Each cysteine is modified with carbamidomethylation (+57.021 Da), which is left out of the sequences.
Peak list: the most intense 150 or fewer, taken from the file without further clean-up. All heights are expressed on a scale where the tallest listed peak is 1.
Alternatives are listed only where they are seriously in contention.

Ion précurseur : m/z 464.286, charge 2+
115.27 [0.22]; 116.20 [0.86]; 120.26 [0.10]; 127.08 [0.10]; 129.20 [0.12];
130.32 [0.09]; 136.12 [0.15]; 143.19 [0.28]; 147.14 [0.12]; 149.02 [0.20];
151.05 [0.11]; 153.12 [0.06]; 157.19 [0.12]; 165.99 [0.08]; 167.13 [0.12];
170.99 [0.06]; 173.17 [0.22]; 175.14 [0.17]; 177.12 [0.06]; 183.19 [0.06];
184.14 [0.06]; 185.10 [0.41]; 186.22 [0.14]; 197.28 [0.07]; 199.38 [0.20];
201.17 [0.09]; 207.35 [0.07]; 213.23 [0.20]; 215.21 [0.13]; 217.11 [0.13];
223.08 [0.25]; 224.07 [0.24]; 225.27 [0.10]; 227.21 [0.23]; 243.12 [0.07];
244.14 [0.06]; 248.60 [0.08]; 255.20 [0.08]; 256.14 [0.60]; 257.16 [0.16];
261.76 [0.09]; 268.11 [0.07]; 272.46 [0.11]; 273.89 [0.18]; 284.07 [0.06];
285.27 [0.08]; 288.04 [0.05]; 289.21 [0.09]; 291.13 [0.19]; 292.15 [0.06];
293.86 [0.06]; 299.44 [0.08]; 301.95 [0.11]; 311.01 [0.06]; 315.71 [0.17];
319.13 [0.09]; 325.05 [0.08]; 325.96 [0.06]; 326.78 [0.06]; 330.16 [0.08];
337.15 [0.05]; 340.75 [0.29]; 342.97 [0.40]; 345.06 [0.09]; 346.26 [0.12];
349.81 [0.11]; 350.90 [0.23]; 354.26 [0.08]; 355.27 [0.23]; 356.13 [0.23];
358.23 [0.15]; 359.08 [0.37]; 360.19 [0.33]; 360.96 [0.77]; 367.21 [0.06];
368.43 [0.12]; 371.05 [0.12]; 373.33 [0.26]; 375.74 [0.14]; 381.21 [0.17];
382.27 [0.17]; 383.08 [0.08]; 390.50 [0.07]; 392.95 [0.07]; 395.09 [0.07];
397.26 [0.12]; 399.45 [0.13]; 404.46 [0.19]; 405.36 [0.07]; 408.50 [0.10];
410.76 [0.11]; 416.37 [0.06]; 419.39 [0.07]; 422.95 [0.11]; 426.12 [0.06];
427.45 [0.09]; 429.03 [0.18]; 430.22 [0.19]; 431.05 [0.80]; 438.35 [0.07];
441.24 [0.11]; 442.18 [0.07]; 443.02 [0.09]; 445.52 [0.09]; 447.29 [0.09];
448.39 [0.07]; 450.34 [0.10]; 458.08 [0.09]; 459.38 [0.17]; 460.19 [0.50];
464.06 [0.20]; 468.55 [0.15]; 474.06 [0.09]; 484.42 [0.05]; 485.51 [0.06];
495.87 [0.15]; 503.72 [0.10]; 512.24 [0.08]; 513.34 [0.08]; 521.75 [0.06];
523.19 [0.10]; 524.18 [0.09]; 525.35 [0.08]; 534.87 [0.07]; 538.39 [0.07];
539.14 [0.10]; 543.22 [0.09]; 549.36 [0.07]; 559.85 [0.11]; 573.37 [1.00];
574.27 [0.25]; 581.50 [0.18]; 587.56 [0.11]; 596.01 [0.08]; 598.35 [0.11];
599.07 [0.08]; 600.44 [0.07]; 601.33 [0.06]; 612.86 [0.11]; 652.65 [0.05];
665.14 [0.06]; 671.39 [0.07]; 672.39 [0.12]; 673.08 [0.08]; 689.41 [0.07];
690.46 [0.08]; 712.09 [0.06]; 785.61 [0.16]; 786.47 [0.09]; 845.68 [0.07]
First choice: [Carbamyl]-VLVLSPTR 85%
Modifications: carbamylation on the N-terminus; Elemental formula: C41H74N12O12; Share of listed intensity explained: 18%; Neutral mass: 926.557 Da
Assigned peaks: 115.27 (a1+), 143.19 (b1+), 175.14 (y1+), 256.14 (b2+), 355.27 (b3+), 373.33 (y3+), 450.34 (b4-H2O+), 460.19 (y4+), 573.37 (y5+), 574.27 (y5+ isotope), 672.39 (y6+), 785.61 (y7+), 786.47 (y7+ isotope)

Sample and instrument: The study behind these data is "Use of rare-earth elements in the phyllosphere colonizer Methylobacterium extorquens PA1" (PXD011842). The biological material was derived from Methylorubrum extorquens PA1. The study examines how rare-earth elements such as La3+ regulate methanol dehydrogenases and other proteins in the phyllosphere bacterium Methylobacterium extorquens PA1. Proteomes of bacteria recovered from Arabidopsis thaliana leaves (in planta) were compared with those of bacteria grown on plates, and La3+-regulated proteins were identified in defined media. Experimental condition: strain: PA1; material: bacterial cells. Proteins were subjected to digestion with trypsin. Spectra were acquired by HCD fragmentation; the instrument was Orbitrap Fusion. Expect fragment mass errors of up to 0.5 m/z.